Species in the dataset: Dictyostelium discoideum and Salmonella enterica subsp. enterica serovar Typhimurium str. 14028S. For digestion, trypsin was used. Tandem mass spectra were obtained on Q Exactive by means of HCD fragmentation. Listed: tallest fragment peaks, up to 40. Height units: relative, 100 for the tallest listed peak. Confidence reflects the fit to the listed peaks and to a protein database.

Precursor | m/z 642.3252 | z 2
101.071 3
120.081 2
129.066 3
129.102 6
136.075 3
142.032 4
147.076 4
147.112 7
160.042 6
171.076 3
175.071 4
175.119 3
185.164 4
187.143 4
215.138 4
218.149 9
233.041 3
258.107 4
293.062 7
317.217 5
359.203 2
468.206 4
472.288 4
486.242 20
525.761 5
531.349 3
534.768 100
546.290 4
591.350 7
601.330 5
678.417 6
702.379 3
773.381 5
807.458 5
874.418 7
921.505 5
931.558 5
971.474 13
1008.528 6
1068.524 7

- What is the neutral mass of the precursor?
  1282.636 Da, found by subtracting 1.00728 from the m/z and multiplying the difference by 2.

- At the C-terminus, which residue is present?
  Lysine (K).

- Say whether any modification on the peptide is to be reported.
  No reportable modification.

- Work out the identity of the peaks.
  - 147.11: y1
- 218.15: y2
- 317.22: y3
- 531.35: y5
- 678.42: y6
- 807.46: y7
- 921.51: y8
- 1008.53: y9
- 175.07: b2
- 129.10: y1-H2O
- 546.29: y10-H2O++
- 258.11: b3-H2O
- 147.08: a2
- 120.08: Imm-F

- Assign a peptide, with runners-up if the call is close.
  SSTSNEFTIVAK 99%
Likely interfering peptide: LTPPTGDELPSR (2+, m/z 641.84): y1 175.12, b2 215.14, y3 359.20, y4 472.29, y5 601.33, y7 773.38, y8 874.42, y9 971.47, y10 1068.52